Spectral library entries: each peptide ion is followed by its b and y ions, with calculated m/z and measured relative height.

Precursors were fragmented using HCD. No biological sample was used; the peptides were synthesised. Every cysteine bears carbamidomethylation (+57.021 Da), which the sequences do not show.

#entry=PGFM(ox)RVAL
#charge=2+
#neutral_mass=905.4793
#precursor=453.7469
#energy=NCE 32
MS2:
* (132.102,43) [y1]
* (155.081,42) [b2]
* (203.139,9) [y2]
* (302.150,8) [b3]
* (303.147,26) [b5²⁺]
* (352.681,21) [b6²⁺]
* (376.710,2) [y6²⁺]
* (388.200,26) [b7²⁺]
* (458.309,9) [y4]
* (605.344,13) [y5]
* (704.355,4) [b6]
* (752.412,26) [y6]
* (775.392,4) [b7]
* (809.434,100) [y7]

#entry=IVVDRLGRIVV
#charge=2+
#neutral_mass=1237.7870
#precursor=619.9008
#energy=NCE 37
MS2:
* (118.086,6) [y1]
* (213.160,60) [b2]
* (217.155,11) [y2]
* (312.228,2) [b3]
* (348.724,2) [b6²⁺]
* (406.777,100) [y7²⁺]
* (427.255,1) [b4]
* (455.285,60) [b8²⁺]
* (464.290,12) [y8²⁺]
* (486.340,2) [y4]
* (511.827,12) [b9²⁺]
* (513.825,10) [y9²⁺]
* (543.361,11) [y5]
* (561.361,18) [b10²⁺]
* (563.359,9) [y10²⁺]
* (583.356,8) [b5]
* (656.445,16) [y6]
* (812.547,2) [y7]
* (909.563,1) [b8]
* (927.573,2) [y8]
* (1026.642,2) [y9]

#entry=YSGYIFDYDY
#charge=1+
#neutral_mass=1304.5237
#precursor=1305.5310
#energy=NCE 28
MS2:
* (182.081,3) [y1]
* (251.103,20) [b2]
* (297.108,13) [y2]
* (308.124,71) [b3]
* (460.171,21) [y3]
* (471.187,100) [b4]
* (575.198,6) [y4]
* (584.271,59) [b5]
* (722.267,31) [y5]
* (731.340,29) [b6]
* (835.351,12) [y6]
* (846.367,51) [b7]
* (998.414,2) [y7]
* (1009.430,17) [b8]
* (1055.436,2) [y8]
* (1124.457,17) [b9]
* (1142.468,1) [y9]

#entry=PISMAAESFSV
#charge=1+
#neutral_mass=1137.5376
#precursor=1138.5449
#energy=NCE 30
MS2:
* (205.118,9) [y2]
* (211.144,34) [b2]
* (298.176,100) [b3]
* (429.217,58) [b4]
* (500.254,79) [b5]
* (571.291,62) [b6]
* (700.333,60) [b7]
* (787.365,40) [b8]
* (934.434,8) [b9]
* (1021.466,8) [b10]